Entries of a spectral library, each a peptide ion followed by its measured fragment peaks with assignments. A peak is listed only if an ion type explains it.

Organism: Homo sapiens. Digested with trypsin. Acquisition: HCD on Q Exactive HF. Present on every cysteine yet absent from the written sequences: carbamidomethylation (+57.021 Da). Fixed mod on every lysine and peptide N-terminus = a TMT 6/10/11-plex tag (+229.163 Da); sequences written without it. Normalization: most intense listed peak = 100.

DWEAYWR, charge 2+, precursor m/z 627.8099
136.076 100 imm(Y)
158.092 17 y1-NH3+
159.092 92 imm(W)
175.119 47 y1+
230.170 91 intact tag
344.172 22 y2-NH3+
345.196 41 b1+
387.166 10 WEA internal
531.277 12 b2+
595.299 23 y4+
632.325 17 a3+
660.320 65 b3+
703.359 8 a4+
731.356 51 b4+
866.424 14 a5+
894.420 11 b5+
910.420 42 y6+
Confidence: firm

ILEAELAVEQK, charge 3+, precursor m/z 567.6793
185.128 3 LA internal
201.087 4 EA internal
201.123 6 VE-CO internal
229.118 4 VE internal
230.170 39 intact tag
244.158 4 y2-NH3++
315.259 6 a1+
343.253 15 b1+
376.276 45 y1+
456.338 11 b2+
486.324 3 y2-H2O+
487.308 17 y2-NH3+
504.334 29 y2+
557.387 4 a3+
585.381 32 b3+
615.366 10 y3-H2O+
628.423 3 a4+
633.377 30 y3+
656.418 35 b4+
732.446 10 y4+
757.466 15 a5+
767.450 2 b5-H2O+
785.461 100 b5+
803.484 3 y5+
870.550 3 a6+
898.545 22 b6+
969.582 10 b7+
Confidence: firm

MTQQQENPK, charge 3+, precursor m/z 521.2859
212.103 5 NP internal
230.113 4 TQ internal
230.170 83 intact tag
237.168 16 y2++
333.216 12 a1+
361.210 40 b1+
376.276 57 y1+
434.263 8 a2+
444.248 25 b2-H2O+
462.258 46 b2+
473.328 100 y2+
562.322 15 a3+
570.345 4 y3-NH3+
572.306 8 b3-H2O+
587.372 12 y3+
590.317 49 b3+
690.380 10 a4+
701.349 3 b4-NH3+
716.414 6 y4+
718.375 21 b4+
818.439 4 a5+
846.433 6 b5+
Confidence: firm

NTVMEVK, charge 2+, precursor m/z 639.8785
230.170 100 intact tag
261.090 4 ME internal
316.218 11 a1+
344.213 27 b1+
376.276 43 y1+
417.266 14 a2+
427.251 5 b2-H2O+
445.261 37 b2+
475.344 26 y2+
516.334 9 a3+
526.319 7 b3-H2O+
527.303 10 b3-NH3+
544.329 29 b3+
586.377 3 y3-H2O+
604.387 14 y3+
630.872 3 precursor-H2O++
631.366 3 precursor-NH3++
647.376 3 a4+
675.370 22 b4+
735.427 22 y4+
776.418 9 a5+
804.412 36 b5+
834.495 7 y5+
875.485 4 a6+
903.480 11 b6+
935.544 9 y6+
Confidence: firm

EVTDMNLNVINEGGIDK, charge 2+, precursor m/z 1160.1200
200.139 3 NL-CO internal
228.134 6 NL internal
230.170 100 intact tag
244.093 3 NE internal
246.091 3 MN internal
331.218 23 a1+
359.212 62 b1+
376.275 71 y1+
430.286 13 a2+
458.281 34 b2+
491.302 18 y2+
531.335 3 a3+
559.329 12 b3+
604.387 6 y3+
656.346 4 b4-H2O+
661.410 7 y4+
674.356 88 b4+
718.430 24 y5+
777.402 3 a5+
805.395 15 b5+
829.461 4 y6-H2O+
847.471 9 y6+
891.445 8 a6+
901.431 3 b6-H2O+
919.439 35 b6+
944.493 4 y7-NH3+
961.516 18 y7+
1032.522 12 b7+
1074.600 7 y8+
1118.573 4 a8+
1129.537 6 b8-NH3+
1146.566 19 b8+
1173.669 4 y9+
1245.634 6 b9+
Confidence: firm